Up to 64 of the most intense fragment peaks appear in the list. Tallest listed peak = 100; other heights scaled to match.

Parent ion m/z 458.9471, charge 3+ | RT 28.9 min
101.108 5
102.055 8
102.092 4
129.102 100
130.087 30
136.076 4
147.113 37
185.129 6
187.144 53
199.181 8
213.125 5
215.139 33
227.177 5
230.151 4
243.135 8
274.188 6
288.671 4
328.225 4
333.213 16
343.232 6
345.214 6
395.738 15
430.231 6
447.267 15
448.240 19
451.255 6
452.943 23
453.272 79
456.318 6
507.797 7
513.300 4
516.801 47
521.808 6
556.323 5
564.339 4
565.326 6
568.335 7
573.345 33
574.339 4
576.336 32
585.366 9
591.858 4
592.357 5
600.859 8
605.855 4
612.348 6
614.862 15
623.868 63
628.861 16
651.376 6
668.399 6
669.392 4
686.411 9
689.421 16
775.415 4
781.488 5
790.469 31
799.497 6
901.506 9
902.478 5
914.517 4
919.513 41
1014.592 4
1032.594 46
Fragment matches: 101.108 = a1; 102.055 = imm. E; 129.102 = y1-H2O; 130.087 = y1-NH3; 147.113 = y1; 187.144 = TI-CO internal; 199.181 = IL-CO internal; 213.125 = b2-NH3; 215.139 = TI internal; 227.177 = IL internal; 230.151 = b2; 243.135 = LE internal; 288.671 = y5^2+; 328.225 = TIL internal; 333.213 = y3; 343.232 = b3; 345.214 = y6^2+; 395.738 = y7^2+; 430.231 = y4-H2O; 448.240 = y4; 451.255 = y8-H2O^2+; 452.943 = parent-H2O^3+; 453.272 = parent-NH3^3+; 456.318 = b4; 507.797 = y9-H2O^2+; 513.300 = b9-NH3^2+; 516.801 = y9^2+; 521.808 = b9^2+; 556.323 = b10-H2O^2+; 564.339 = y10-H2O^2+; 565.326 = b10^2+; 568.335 = b5-NH3; 573.345 = y10^2+; 576.336 = y5; 585.366 = b5; 605.855 = b11-H2O^2+; 614.862 = b11^2+; 623.868 = y11^2+; 668.399 = b6-H2O; 686.411 = b6; 689.421 = y6; 781.488 = b7-H2O; 790.469 = y7; 799.497 = b7; 901.506 = y8-H2O; 902.478 = y8-NH3; 919.513 = y8; 1014.592 = y9-H2O; 1032.594 = y9
Sequences that fit:
* KTILETLKDSVK 99%
Modifications: none | Formula: C61H111N15O20 | Calculated mass: 1373.8130 Da | Share of listed intensity explained: 90% | Species: Methanococcus maripaludis | Stretches of unproven order: none

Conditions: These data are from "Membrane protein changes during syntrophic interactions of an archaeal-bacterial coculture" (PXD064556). Species in the dataset: Nitratidesulfovibrio vulgaris str. Hildenborough and Methanococcus maripaludis S2. Conditions of this sample: treatment: monoculture; material: whole cells; medium: CCMA medium, anaerobic, 37 °C; time: stationary phase. Proteins were digested with trypsin. Instrument = Orbitrap Exploris 480; fragmentation = HCD.